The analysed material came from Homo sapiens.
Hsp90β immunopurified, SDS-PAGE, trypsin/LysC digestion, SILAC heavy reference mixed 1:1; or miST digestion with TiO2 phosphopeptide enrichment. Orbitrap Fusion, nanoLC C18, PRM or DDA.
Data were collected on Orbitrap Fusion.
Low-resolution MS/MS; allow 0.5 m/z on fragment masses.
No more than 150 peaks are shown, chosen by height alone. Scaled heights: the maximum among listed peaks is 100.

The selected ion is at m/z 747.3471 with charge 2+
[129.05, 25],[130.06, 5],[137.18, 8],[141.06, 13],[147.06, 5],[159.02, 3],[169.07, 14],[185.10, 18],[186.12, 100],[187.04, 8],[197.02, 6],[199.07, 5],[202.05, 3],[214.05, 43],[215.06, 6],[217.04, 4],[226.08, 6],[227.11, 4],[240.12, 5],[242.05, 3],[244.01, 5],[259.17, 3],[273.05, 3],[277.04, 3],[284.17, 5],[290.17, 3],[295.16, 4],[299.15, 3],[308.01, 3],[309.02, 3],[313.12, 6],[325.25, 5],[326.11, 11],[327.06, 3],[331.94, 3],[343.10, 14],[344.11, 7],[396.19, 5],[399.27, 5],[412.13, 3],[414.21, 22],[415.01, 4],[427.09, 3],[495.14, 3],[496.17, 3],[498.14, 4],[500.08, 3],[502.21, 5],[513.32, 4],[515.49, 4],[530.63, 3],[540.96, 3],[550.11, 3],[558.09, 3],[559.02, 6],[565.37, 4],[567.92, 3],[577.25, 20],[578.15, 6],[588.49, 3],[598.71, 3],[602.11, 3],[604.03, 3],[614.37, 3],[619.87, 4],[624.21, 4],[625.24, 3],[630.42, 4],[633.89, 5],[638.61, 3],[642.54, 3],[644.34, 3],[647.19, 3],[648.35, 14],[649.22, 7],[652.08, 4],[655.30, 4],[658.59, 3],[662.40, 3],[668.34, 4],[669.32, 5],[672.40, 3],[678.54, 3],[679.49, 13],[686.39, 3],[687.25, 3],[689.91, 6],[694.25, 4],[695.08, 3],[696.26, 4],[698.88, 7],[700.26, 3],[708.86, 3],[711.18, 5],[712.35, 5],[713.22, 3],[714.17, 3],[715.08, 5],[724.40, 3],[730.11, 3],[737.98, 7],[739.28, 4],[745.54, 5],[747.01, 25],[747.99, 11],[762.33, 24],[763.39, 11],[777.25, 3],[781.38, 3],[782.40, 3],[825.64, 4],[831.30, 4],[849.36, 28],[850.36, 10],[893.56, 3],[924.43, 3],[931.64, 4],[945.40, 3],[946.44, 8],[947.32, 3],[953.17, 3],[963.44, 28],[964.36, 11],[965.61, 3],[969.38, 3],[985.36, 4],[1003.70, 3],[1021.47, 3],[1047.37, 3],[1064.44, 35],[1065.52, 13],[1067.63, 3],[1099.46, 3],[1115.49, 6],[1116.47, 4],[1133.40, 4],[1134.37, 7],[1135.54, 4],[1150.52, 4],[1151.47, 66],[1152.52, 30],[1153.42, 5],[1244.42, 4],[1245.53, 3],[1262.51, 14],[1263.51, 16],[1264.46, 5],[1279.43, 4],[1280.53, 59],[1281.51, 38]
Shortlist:
1) NVESTNSNAYTQR[+10.0083] [99%]
Modified residues: a heavy SILAC label on R13 | Formula: C53[13C]6H94N16[15N]4O25 | Calculated monoisotopic mass: 1492.6782 Da | Share of listed intensity explained: 55% | Protein: Leucine zipper protein 1 (LUZP1, Q86V48) | Protein positions: 943-955 | Species: Homo sapiens | Order taken from the database: N1-V2
Ions assigned:
186.12: a2
1151.47: y10
1280.53: y11
214.05: b2
1281.51: y11 M+1
1064.44: y9
1152.52: y10 M+1
963.44: y8
849.36: y7
762.33: y6
414.21: y3
577.25: y4
185.10: y1
1263.51: y11-NH3
648.35: y5
1262.51: y11-H2O
343.10: b3
1065.52: y9 M+1
763.39: y6 M+1
964.36: y8 M+1
326.11: b3-NH3
850.36: y7 M+1
649.22: y5 M+1
578.15: y4 M+1
313.12: y2
197.02: b2-NH3
396.19: y3-H2O
1264.46: y11-NH3 M+1
295.16: y2-H2O
945.40: y8-H2O
412.13: b4-H2O